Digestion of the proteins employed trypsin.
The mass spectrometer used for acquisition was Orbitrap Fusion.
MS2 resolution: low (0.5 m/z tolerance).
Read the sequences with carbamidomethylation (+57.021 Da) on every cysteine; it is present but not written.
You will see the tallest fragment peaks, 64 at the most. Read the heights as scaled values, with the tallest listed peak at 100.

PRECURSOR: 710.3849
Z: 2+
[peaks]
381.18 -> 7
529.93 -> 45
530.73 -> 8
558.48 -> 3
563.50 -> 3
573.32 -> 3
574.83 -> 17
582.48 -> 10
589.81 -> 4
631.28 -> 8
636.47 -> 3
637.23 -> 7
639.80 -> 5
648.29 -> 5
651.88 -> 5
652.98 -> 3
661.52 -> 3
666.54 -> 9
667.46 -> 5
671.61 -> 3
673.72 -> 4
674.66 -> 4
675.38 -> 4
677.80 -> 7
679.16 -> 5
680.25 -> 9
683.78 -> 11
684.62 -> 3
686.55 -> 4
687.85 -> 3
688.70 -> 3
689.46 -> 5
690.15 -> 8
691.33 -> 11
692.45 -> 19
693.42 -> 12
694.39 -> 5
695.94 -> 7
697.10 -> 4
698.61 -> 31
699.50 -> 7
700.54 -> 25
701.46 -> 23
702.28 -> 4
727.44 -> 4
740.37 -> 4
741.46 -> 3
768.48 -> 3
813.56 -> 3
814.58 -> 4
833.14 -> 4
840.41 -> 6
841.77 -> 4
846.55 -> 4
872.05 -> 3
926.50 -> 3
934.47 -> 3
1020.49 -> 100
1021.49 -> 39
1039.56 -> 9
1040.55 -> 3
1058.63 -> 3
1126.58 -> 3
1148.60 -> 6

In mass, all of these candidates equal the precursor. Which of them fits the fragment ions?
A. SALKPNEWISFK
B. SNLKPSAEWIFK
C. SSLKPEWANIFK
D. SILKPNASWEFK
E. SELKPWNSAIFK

Option A. The number of matched b and y ions is 13 for A, 5 for B, 4 for C, 6 for D and 6 for E.

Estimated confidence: 0.99
Peaks accounted for: 1020.49 (y8) | 1021.49 (y8 isotope) | 574.83 (y9++) | 1039.56 (b9) | 680.25 (y5) | 631.28 (y10++) | 381.18 (y3) | 1148.60 (y9) | 740.37 (b7) | 1040.55 (b9 isotope) | 1126.58 (b10) | 926.50 (b8) | 741.46 (b7 isotope)